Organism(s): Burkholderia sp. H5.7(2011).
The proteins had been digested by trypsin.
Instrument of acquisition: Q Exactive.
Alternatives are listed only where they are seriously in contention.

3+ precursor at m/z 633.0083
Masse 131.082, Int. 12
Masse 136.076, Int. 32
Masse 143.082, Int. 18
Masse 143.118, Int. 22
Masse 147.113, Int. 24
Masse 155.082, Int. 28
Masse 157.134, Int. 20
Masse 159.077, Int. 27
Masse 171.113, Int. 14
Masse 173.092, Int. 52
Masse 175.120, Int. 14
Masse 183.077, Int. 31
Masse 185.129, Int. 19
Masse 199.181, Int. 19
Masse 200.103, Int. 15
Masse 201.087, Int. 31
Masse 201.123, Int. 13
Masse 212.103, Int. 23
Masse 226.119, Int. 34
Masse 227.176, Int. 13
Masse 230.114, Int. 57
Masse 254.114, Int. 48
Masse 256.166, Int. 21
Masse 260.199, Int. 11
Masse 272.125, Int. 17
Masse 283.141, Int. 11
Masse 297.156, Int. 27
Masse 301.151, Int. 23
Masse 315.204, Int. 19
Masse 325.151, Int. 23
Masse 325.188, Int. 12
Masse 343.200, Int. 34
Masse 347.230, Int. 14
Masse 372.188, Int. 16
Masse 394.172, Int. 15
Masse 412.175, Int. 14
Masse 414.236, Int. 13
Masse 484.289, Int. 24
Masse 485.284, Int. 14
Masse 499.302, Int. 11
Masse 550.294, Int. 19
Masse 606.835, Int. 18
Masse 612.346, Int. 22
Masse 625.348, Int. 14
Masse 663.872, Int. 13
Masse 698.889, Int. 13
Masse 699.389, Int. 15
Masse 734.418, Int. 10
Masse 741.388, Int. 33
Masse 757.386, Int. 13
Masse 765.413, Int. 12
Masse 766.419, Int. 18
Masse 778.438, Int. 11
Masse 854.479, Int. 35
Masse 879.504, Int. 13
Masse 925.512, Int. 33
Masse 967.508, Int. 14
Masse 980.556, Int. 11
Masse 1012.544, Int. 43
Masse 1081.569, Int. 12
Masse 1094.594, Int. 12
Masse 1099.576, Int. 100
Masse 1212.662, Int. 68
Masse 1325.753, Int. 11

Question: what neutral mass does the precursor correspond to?
Multiplying (m/z − 1.00728) by 3 gives a neutral mass of 1896.003 Da.

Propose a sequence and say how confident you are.
EAAASAAILSSALEQHTVK
ID confidence: confident

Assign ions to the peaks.
y1 (147.11); y3 (347.23); y4 (484.29); y5 (612.35); y6 (741.39); y7 (854.48); y8 (925.51); y9 (1012.54); y10 (1099.58); y10^2+ (550.29); y11 (1212.66); y11^2+ (606.84); y12 (1325.75); y13^2+ (698.89); y14^2+ (734.42); b2 (201.09); b3 (272.13); y10-H2O (1081.57); b2-H2O (183.08); b3-H2O (254.11); b4-H2O (325.15); a2 (173.09); int. AS-CO (131.08); int. AA (143.08); int. AI-CO (157.13); int. AS (159.08); int. AI (185.13); int. IL-CO (199.18); int. LS (201.12); int. AAS-H2O (212.10); int. IL (227.18); int. AAS (230.11); int. AAI (256.17); int. AAAS (301.15); int. SAAI (343.20); y13^2+ isotope (699.39)

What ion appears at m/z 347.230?
The signal at m/z 347.230 corresponds to y3, namely the last 3 residues (TVK), charge 1+.

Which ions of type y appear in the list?
y1, y3, y4, y5, y6, y7, y8, y9, y10, y11, y12, y13 and y14.

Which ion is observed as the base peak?
You are looking at y10 at m/z 1099.576, which corresponds to the last 10 residues (SSALEQHTVK), charge 1+.